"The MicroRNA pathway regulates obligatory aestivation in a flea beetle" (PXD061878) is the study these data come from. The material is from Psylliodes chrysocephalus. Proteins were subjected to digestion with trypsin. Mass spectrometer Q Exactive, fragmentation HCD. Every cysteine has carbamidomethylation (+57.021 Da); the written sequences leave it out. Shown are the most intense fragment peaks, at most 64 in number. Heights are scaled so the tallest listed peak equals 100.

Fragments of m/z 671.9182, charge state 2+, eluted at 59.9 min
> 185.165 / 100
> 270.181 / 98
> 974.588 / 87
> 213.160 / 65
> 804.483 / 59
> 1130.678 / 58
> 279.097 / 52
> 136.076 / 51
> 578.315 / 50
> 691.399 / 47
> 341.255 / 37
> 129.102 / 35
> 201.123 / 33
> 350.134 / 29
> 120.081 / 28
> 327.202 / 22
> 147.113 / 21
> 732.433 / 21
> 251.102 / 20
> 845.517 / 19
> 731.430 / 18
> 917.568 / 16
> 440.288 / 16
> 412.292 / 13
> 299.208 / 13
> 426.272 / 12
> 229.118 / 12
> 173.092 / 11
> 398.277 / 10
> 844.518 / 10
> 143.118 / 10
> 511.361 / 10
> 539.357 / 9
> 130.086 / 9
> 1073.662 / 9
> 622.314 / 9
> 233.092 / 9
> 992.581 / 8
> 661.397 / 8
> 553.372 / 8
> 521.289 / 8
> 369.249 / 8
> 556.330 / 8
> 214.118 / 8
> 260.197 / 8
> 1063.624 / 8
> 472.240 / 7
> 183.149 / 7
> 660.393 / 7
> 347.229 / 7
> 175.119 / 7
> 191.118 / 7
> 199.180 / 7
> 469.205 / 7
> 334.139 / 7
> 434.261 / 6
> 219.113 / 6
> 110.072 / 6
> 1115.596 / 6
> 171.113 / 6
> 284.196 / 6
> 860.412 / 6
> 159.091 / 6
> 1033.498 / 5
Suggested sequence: VLGVGIILGSSTVK, very strong
Mods: none
Formula: C61H111N15O18
Calculated monoisotopic mass: 1341.8232 Da
Mass error: -1.0 ppm
Bond coverage: 11 of 13
Neutral mass: 1341.822 Da
Matched peaks:
y(1)-H2O+ 129.102
y(1)-NH3+ 130.086
int LG-CO 143.118
y(1)+ 147.113
int LG 171.113
a(2)+ 185.165
int TV 201.123
b(2)+ 213.160
int GVG 214.118
b(3)+ 270.181
int GII 284.196
int LGVG 327.202
a(4)+ 341.255
y(3)+ 347.229
b(4)+ 369.249
a(5)+ 398.277
b(5)+ 426.272
y(4)+ 434.261
a(6)+ 511.361
y(5)+ 521.289
b(6)+ 539.357
y(6)+ 578.315
y(7)+ 691.399
y(8)+ 804.483
y(9)+ 917.568
y(10)+ 974.588
y(11)+ 1073.662
y(12)+ 1130.678
Probably mixed in: YDAFLASEALIK/2 at m/z 670.86, with y(2)+ 260.197, b(2)+ 279.097, b(3)+ 350.134, y(6)+ 660.393, y(7)+ 731.430, y(8)+ 844.518